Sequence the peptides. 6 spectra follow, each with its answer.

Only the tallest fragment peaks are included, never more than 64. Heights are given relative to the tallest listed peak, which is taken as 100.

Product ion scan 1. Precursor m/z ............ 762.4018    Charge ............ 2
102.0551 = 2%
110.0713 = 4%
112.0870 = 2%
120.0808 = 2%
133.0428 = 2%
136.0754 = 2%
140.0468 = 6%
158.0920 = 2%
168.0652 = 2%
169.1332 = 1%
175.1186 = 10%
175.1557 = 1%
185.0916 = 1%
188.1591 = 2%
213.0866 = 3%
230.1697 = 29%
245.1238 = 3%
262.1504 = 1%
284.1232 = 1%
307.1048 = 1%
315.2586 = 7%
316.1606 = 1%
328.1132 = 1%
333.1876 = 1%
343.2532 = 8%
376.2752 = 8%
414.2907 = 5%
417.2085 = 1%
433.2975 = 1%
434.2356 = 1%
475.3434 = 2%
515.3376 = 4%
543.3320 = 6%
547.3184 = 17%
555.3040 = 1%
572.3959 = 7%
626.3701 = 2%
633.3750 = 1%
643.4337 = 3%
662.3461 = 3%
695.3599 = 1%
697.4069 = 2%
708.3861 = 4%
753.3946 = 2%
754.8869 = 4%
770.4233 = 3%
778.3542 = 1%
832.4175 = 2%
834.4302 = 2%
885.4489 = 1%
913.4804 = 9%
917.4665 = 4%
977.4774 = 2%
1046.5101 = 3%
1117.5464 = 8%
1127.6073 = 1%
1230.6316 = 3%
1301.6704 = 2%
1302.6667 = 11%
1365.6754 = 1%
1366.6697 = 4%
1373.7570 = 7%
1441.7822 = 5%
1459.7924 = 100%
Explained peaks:
175.1186  y1 +R
262.1504  y2 +S
333.1876  y3 +A
434.2356  y4 +T
547.3184  y5 +L
662.3461  y6 +D
834.4302  y8 +AT
343.2532  b1 +[+229.1629]-L
414.2907  b2 +A
543.3320  b3 +E
977.4774  b7
158.0920  y1-NH3
245.1238  y2-NH3
316.1606  y3-NH3
417.2085  y4-NH3
917.4665  y9-CH4SO
1046.5101  y10-CH4SO
1117.5464  y11-CH4SO
626.3701  b4-CH4SO
697.4069  b5-CH4SO
913.4804  b7-CH4SO
1127.6073  b9-CH4SO
315.2586  a1
515.3376  a3
753.3946  precursor-H2O++
102.0551  E immonium
112.0870  R-NH3 immonium
230.1697  tag ion
What it could be:
  [+229.1629]-LAEM[+15.9949]ATDLTASR, 99%

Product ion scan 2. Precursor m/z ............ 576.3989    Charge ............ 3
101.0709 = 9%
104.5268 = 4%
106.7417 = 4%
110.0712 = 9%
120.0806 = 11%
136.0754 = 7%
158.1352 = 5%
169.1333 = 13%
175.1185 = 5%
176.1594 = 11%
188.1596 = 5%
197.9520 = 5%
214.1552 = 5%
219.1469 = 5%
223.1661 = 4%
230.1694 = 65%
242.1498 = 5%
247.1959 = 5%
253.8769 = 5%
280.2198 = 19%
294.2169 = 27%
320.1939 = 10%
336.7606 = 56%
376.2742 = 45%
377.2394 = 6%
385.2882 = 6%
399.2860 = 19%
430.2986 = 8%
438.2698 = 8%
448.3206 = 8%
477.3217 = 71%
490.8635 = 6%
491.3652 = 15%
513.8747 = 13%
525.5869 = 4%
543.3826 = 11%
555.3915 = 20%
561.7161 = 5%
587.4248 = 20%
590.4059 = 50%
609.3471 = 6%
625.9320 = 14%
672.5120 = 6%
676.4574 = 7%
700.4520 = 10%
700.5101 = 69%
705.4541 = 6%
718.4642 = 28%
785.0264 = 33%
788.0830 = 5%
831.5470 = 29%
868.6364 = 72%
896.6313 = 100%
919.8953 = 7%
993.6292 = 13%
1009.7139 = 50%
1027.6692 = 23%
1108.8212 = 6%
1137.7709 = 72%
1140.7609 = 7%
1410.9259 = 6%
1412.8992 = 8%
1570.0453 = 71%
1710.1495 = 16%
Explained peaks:
376.2742  y1 +K[+229.1629]
477.3217  y2 +T
590.4059  y3 +I
718.4642  y4 +Q
831.5470  y5 +L
1027.6692  y7 +PV
1140.7609  y8 +L
587.4248  b1 +[+229.1629]-K[+229.1629]
294.2169  b1++
700.5101  b2 +L
399.2860  b3++ +P
896.6313  b4 +V
1009.7139  b5 +L
1137.7709  b6 +Q
625.9320  b7++ +I
676.4574  b8++ +T
700.4520  y4-H2O
672.5120  a2
868.6364  a4
214.1552  int LQ-CO
242.1498  int LQ
438.2698  int PVLQ
101.0709  Q immonium
230.1694  tag ion
What it could be:
  [+229.1629]-K[+229.1629]LPVLQITK[+229.1629], 99%

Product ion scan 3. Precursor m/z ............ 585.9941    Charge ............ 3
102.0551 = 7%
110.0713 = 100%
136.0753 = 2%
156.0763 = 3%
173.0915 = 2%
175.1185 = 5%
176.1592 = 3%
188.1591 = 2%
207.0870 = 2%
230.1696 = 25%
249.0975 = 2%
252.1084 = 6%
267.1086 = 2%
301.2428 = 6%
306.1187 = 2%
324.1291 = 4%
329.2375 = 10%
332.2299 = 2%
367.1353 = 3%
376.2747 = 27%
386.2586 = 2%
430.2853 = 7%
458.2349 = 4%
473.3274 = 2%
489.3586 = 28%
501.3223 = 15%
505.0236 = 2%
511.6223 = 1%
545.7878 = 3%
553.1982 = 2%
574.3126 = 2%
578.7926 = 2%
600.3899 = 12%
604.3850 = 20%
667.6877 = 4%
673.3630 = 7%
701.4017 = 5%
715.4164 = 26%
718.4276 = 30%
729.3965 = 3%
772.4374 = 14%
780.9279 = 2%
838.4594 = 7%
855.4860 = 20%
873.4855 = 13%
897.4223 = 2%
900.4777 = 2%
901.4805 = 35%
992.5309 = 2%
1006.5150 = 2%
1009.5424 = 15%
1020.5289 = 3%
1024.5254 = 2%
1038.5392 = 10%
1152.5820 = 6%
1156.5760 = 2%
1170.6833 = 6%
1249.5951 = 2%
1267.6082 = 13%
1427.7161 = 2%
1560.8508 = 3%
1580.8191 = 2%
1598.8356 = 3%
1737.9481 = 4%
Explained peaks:
376.2747  y1 +K[+229.1629]
489.3586  y2 +I
604.3850  y3 +D
718.4276  y4 +N
855.4860  y5 +H
1156.5760  y8 +DGE
578.7926  y8++
1427.7161  y11 +TAV
329.2375  b1 +[+229.1629]-V
430.2853  b2 +T
501.3223  b3 +A
600.3899  b4 +V
715.4164  b5 +D
772.4374  b6 +G
901.4805  b7 +E
1038.5392  b8 +H
1152.5820  b9 +N
1267.6082  b10 +D
701.4017  y4-NH3
838.4594  y5-NH3
1024.5254  y7-NH3
1020.5289  b8-H2O
1249.5951  b10-H2O
301.2428  a1
473.3274  a3
873.4855  a7
173.0915  int TA
249.0975  int EH-H2O
252.1084  int HN
267.1086  int EH
306.1187  int GEH-H2O
324.1291  int GEH
367.1353  int HND
102.0551  E immonium
110.0713  H immonium
230.1696  tag ion
What it could be:
  [+229.1629]-VTAVDGEHNDIK[+229.1629], 99%

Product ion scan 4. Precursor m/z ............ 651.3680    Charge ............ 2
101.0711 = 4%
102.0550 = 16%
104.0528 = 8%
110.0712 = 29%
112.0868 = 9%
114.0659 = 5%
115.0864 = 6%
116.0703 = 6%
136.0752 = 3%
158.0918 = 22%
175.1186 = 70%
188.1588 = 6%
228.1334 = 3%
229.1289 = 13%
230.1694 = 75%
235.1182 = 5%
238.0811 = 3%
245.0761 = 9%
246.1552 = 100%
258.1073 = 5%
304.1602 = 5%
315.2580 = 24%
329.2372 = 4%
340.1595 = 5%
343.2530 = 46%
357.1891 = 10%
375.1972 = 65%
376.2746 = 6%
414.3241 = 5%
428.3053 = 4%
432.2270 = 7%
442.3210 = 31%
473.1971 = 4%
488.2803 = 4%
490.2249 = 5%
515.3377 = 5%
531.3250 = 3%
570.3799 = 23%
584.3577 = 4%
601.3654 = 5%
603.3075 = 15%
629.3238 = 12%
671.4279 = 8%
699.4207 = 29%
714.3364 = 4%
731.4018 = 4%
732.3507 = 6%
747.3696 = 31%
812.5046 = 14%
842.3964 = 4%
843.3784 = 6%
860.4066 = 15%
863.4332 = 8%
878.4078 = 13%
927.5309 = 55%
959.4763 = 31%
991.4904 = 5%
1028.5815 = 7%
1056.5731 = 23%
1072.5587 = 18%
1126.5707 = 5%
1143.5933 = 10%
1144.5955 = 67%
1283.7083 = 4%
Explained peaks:
175.1186  y1 +R
246.1552  y2 +A
375.1972  y3 +E
490.2249  y4 +D
603.3075  y5 +L
732.3507  y6 +E
860.4066  y7 +Q
959.4763  y8 +V
343.2530  b1 +[+229.1629]-L
442.3210  b2 +V
570.3799  b3 +Q
699.4207  b4 +E
812.5046  b5 +L
927.5309  b6 +D
1056.5731  b7 +E
158.0918  y1-NH3
229.1289  y2-NH3
357.1891  y3-H2O
473.1971  y4-NH3
714.3364  y6-H2O
842.3964  y7-H2O
843.3784  y7-NH3
315.2580  a1
414.3241  a2
671.4279  a4
1028.5815  a7
228.1334  int VQ
245.0761  int DE
258.1073  int QE
101.0711  Q immonium
102.0550  E immonium
112.0868  R-NH3 immonium
230.1694  tag ion
What it could be:
  [+229.1629]-LVQELDEAR, 99%

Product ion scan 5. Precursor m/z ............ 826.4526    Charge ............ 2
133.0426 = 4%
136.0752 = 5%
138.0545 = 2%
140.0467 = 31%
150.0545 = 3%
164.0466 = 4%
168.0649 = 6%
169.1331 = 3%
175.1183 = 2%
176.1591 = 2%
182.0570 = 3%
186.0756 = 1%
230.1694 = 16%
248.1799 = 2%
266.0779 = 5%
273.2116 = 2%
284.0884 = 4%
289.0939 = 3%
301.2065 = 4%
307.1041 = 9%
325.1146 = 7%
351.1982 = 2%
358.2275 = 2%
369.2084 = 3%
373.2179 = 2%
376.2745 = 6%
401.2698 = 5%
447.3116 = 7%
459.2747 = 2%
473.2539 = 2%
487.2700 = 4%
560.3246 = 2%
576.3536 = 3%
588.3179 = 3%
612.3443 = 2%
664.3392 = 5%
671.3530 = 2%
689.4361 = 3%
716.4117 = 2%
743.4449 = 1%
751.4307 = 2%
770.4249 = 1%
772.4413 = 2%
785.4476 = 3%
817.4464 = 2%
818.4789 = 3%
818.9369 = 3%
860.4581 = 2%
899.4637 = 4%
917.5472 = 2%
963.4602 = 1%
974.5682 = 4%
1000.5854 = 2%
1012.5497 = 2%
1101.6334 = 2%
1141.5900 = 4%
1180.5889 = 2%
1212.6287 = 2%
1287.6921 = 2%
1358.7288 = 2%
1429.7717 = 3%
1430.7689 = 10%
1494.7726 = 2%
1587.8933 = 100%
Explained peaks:
376.2745  y1 +K[+229.1629]
447.3116  y2 +A
576.3536  y3 +E
689.4361  y4 +L
818.4789  y5 +E
917.5472  y6 +V
459.2747  y6++
301.2065  b1 +[+229.1629]-A
358.2275  b2 +G
487.2700  b3 +E
588.3179  b4 +T
963.4602  b7 +M[+15.9949]VE
1000.5854  y7-CH4SO
1101.6334  y8-CH4SO
1287.6921  y10-CH4SO
671.3530  b5-CH4SO
770.4249  b6-CH4SO
899.4637  b7-CH4SO
1012.5497  b8-CH4SO
1141.5900  b9-CH4SO
1212.6287  b10-CH4SO
273.2116  a1
560.3246  a4
817.4464  precursor-H2O++
230.1694  tag ion
What it could be:
  [+229.1629]-AGETM[+15.9949]VELEAK[+229.1629], 90%

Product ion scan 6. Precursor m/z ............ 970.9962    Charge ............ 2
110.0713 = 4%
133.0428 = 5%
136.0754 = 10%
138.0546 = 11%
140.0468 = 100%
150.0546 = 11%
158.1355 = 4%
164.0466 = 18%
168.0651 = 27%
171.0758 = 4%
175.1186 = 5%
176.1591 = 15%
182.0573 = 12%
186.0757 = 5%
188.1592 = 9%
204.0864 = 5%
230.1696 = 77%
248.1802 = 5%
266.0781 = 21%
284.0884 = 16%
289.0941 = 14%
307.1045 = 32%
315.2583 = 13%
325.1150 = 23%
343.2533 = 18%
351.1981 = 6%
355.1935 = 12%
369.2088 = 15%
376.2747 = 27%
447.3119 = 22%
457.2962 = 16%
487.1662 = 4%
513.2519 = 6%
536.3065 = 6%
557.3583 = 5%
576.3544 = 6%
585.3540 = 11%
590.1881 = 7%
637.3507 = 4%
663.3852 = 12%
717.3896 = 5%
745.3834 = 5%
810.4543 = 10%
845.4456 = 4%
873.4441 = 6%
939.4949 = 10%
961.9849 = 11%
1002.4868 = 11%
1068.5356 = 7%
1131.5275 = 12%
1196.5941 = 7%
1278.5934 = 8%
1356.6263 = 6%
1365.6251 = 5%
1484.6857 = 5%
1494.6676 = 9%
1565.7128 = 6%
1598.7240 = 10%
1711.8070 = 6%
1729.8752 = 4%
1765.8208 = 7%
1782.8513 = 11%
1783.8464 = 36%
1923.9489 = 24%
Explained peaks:
376.2747  y1 +K[+229.1629]
447.3119  y2 +A
576.3544  y3 +E
663.3852  y4 +S
810.4543  y5 +F
939.4949  y6 +E
1068.5356  y7 +E
1196.5941  y8 +Q
1356.6263  y9 +C[+57.0215]
1484.6857  y10 +Q
1598.7240  y11 +N
343.2533  b1 +[+229.1629]-L
457.2962  b2 +N
585.3540  b3 +Q
745.3834  b4 +C[+57.0215]
873.4441  b5 +Q
1002.4868  b6 +E
1131.5275  b7 +E
1278.5934  b8 +F
1365.6251  b9 +S
1494.6676  b10 +E
1565.7128  b11 +A
315.2583  a1
557.3583  a3
717.3896  a4
845.4456  a5
961.9849  precursor-H2O++
133.0428  C(cam) immonium
230.1696  tag ion
What it could be:
  [+229.1629]-LNQC[+57.0215]QEEFSEAK[+229.1629], 99%

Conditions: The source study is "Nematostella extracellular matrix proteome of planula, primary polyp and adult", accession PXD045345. organism=Nematostella vectensis. The sample was digested using trypsin. The measurements were made on Q Exactive.